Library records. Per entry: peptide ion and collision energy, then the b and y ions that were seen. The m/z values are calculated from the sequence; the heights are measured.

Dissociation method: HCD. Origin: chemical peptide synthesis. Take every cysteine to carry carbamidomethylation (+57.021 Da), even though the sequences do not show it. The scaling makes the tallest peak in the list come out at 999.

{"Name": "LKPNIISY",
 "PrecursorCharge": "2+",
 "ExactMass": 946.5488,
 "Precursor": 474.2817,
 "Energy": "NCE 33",
 "mz_values": [182.081, 242.186, 269.113, 382.197, 453.282, 566.366, 679.450, 706.377, 766.482, 834.472],
 "intensity_values": [999, 120, 869, 10, 130, 250, 60, 50, 40, 30],
 "ion": ["y1", "b2", "y2", "y3", "b4", "b5", "b6", "y6", "b7", "y7"]}

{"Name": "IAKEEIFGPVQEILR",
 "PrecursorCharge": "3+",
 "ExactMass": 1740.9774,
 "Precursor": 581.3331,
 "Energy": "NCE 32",
 "mz_values": [175.119, 185.128, 288.203, 313.223, 329.698, 379.232, 401.287, 427.758, 442.266, 444.745, 456.269, 493.271, 529.803, 530.330, 571.309, 658.388, 684.393, 757.457, 779.435, 814.954, 831.461, 854.509, 888.483, 911.531, 1058.599, 1084.604],
 "intensity_values": [160, 50, 120, 20, 20, 10, 180, 410, 50, 20, 120, 30, 30, 410, 170, 999, 210, 320, 30, 30, 90, 330, 270, 370, 80, 30],
 "ion": ["y1", "b2", "y2", "b3", "y5(2+)", "y6(2+)", "y3", "y7(2+)", "b4", "b8(2+)", "y8(2+)", "b9(2+)", "y9(2+)", "y4", "b5", "y5", "b6", "y6", "y13(2+)", "y14(2+)", "b7", "y7", "b8", "y8", "y9", "b10"]}

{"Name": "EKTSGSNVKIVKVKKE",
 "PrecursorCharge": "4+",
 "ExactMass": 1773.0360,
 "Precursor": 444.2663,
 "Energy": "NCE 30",
 "mz_values": [148.060, 252.163, 258.145, 276.155, 316.211, 357.581, 359.193, 365.745, 395.596, 404.250, 422.287, 424.606, 443.614, 472.624, 486.334, 500.303, 503.319, 506.307, 535.868, 543.002, 549.005, 592.890, 631.414, 636.406, 664.917, 704.321, 708.433, 730.482, 843.566, 971.661],
 "intensity_values": [290, 170, 120, 440, 80, 60, 30, 100, 100, 340, 280, 130, 509, 639, 679, 300, 410, 659, 320, 270, 150, 270, 290, 240, 999, 60, 659, 180, 160, 90],
 "ion": ["y1", "y4(2+)", "b2", "y2", "y5(2+)", "y9(3+)", "b3", "y6(2+)", "y10(3+)", "y3", "y7(2+)", "y11(3+)", "y12(3+)", "y13(3+)", "y8(2+)", "b14(3+)", "y4", "y14(3+)", "y9(2+)", "b15(3+)", "y15(3+)", "y10(2+)", "y5", "y11(2+)", "y12(2+)", "b7", "y13(2+)", "y6", "y7", "y8"]}

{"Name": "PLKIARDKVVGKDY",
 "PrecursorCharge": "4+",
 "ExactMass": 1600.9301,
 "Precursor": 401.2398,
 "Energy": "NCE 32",
 "mz_values": [182.081, 211.144, 265.501, 291.150, 297.108, 308.199, 339.239, 340.234, 341.222, 374.245, 397.748, 404.732, 421.907, 425.203, 435.950, 452.323, 461.795, 464.605, 474.293, 482.225, 511.329, 575.814, 581.293, 589.374, 632.356, 680.361, 696.404, 794.488, 922.583],
 "intensity_values": [370, 320, 30, 110, 220, 130, 60, 20, 300, 70, 210, 20, 20, 190, 210, 50, 440, 270, 140, 999, 250, 240, 490, 30, 569, 40, 160, 40, 40],
 "ion": ["y1", "b2", "b7(3+)", "y5(2+)", "y2", "b8(3+)", "b3", "b6(2+)", "b9(3+)", "b10(3+)", "b7(2+)", "y7(2+)", "y11(3+)", "y3", "b12(3+)", "b4", "b8(2+)", "y12(3+)", "b13(3+)", "y4", "b9(2+)", "y10(2+)", "y5", "b11(2+)", "y11(2+)", "y6", "y12(2+)", "b7", "b8"]}

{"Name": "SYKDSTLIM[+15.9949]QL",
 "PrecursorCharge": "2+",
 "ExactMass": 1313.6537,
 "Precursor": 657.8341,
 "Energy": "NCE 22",
 "mz_values": [132.102, 251.103, 260.160, 379.198, 407.196, 454.740, 494.225, 520.280, 528.258, 532.786, 581.257, 592.287, 614.318, 633.364, 682.304, 734.412, 795.388, 821.444, 908.472, 936.471, 1055.508, 1064.566, 1183.566],
 "intensity_values": [40, 90, 509, 40, 999, 60, 80, 320, 250, 20, 100, 440, 30, 110, 170, 70, 440, 30, 979, 60, 559, 180, 70],
 "ion": ["y1", "b2", "y2", "b3", "y3", "b8(2+)", "b4", "y4", "b9(2+)", "y9(2+)", "b5", "b10(2+)", "y10(2+)", "y5", "b6", "y6", "b7", "y7", "b8", "y8", "b9", "y9", "b10"]}